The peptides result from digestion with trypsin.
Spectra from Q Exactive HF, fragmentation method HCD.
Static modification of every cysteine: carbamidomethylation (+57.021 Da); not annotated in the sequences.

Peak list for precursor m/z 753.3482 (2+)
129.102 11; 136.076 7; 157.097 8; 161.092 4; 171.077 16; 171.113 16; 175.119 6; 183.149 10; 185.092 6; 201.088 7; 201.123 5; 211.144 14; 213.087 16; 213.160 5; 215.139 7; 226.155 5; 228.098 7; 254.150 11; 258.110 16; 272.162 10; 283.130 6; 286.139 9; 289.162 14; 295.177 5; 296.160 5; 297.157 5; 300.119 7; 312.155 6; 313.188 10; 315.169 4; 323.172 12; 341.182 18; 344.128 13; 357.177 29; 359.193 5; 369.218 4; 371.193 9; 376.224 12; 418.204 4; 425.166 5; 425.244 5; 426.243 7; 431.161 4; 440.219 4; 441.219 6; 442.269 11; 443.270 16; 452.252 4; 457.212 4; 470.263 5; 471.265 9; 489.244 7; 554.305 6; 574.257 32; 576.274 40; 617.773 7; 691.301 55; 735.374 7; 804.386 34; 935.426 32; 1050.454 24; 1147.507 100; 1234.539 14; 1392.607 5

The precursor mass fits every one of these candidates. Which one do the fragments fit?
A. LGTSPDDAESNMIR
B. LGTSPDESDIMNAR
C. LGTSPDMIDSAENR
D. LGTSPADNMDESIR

C, namely LGTSPDMIDSAENR. How many b and y ions match? 11 for A, 11 for B, 17 for C and 10 for D.

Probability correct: 0.99
What each peak is: 175.119 (y(1)) | 289.162 (y(2)) | 418.204 (y(3)) | 489.244 (y(4)) | 576.274 (y(5)) | 691.301 (y(6)) | 804.386 (y(7)) | 935.426 (y(8)) | 1050.454 (y(9)) | 1147.507 (y(10)) | 574.257 (y(10)^2) | 1234.539 (y(11)) | 617.773 (y(11)^2) | 1392.607 (y(13)) | 171.113 (b(2)) | 272.162 (b(3)) | 359.193 (b(4)) | 254.150 (b(3)-H2O) | 341.182 (b(4)-H2O) | 157.097 (int SP-CO) | 185.092 (int SP) | 201.088 (int AE) | 213.087 (int PD) | 286.139 (int TSP) | 300.119 (int SPD) | 344.128 (int PDM) | 431.161 (int SPDM) | 457.212 (int PDMI)